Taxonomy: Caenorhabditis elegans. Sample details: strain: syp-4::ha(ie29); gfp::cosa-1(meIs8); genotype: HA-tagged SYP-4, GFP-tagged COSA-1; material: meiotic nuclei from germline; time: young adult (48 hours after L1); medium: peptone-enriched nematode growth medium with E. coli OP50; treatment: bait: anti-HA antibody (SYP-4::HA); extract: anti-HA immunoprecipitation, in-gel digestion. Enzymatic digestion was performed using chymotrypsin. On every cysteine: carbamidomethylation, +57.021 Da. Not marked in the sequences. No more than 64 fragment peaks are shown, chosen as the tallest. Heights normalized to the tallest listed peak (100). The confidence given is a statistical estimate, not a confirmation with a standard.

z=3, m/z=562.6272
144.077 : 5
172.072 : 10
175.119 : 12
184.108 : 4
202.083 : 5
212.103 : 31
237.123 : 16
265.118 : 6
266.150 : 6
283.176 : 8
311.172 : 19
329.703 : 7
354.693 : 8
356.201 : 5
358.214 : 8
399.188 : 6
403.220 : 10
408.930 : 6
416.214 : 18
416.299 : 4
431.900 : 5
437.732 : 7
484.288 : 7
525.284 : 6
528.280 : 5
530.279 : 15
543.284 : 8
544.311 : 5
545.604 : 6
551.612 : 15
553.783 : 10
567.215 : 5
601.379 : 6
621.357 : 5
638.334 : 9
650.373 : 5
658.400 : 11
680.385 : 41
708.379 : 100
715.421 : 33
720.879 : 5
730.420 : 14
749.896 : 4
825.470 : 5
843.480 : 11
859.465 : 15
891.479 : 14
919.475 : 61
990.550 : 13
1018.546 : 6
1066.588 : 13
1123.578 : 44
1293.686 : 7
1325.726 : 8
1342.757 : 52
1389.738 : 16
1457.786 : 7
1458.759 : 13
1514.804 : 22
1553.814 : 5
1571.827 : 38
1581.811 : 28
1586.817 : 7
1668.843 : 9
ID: NGGDTRIEQGGGQKIR (prob. 99%)
Modifications: none; Molecular formula: C67H116N26O25; Calculated monoisotopic mass: 1684.8605 Da; Precursor error: -0.4 ppm; From protein: Multifunctional procollagen lysine hydroxylase and glycosyltransferase (let-268, Q20679); Residues: 62-77; Organism: Caenorhabditis elegans
Peak annotations:
144.077,a2+
172.072,b2+
175.119,y1+
329.703,y6++
358.214,y7++
416.299,y3+
601.379,y5+
621.357,y11++
658.400,y6+
715.421,y7+
720.879,y13-NH3++
843.480,y8+
1325.726,y12-NH3+
1342.757,y12+
1457.786,y13+
1514.804,y14+
1553.814,y15-H2O+
1571.827,y15+